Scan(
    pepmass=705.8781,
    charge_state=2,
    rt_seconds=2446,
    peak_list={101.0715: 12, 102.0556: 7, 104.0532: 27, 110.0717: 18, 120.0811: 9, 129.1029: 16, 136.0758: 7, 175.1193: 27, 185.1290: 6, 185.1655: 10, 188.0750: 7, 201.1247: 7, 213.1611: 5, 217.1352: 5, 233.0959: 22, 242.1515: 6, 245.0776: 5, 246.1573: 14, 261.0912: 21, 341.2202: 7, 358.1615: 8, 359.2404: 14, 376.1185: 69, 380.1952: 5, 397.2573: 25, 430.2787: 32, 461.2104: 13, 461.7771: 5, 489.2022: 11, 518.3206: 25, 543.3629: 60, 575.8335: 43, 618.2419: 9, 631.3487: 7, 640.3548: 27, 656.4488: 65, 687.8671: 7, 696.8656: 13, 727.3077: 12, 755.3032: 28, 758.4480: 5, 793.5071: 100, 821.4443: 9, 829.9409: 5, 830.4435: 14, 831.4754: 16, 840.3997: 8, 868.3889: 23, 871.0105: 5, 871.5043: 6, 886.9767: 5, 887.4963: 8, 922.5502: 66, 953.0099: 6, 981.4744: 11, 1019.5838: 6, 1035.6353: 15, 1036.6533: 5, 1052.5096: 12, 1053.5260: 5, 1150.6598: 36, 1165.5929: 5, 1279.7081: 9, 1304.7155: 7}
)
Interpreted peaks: 175.12 y1 +R; 246.16 y2 +A; 359.24 y3 +L; 430.28 y4 +A; 543.36 y5 +L; 656.45 y6 +L; 793.51 y7 +H; 397.26 y7(2+); 922.55 y8 +E; 461.78 y8(2+); 1035.64 y9 +L; 518.32 y9(2+); 1150.66 y10 +N[Deamidated]; 575.83 y10(2+); 1279.71 y11 +E; 640.35 y11(2+); 261.09 b2 +ME; 376.12 b3 +N[Deamidated]; 489.20 b4 +L; 618.24 b5 +E; 755.30 b6 +H; 868.39 b7 +L; 981.47 b8 +L; 1052.51 b9 +A; 1165.59 b10 +L; 631.35 y11-18(2+); 233.10 a2; 461.21 a4; 727.31 a6; 840.40 a7; 696.87 p-18(2+); 185.13 int. LA; 245.08 int. EN[Deamidated]; 358.16 int. EN[Deamidated]L; 380.20 int. LEH; 102.06 imm(E); 104.05 imm(M); 110.07 imm(H)
Sequences that fit:
* MEN[Deamidated]LEHLLALAR	very high
PTMs: deamidation on N3
Intensity explained: 82%
Cleavages seen: 11 of 11
From protein: RNA polymerase sigma factor SigI (sigI, A0A6N7IVX0)
Location: 1-12
Observed mass: 1409.742 Da
Residues the ladder does not order: none

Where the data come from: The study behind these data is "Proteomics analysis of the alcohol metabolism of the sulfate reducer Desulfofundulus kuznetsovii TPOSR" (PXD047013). Source species: Desulfofundulus sp. TPOSR. Conditions of this sample: strain: TPOSR (DSM 110707); genome: GCF_011393055.1; material: cells; treatment: lactate (20 mM) as electron donor; time: mid-exponential phase. The protease used was trypsin. The peptide ions were fragmented by HCD; the mass spectrometer was Orbitrap Exploris 480.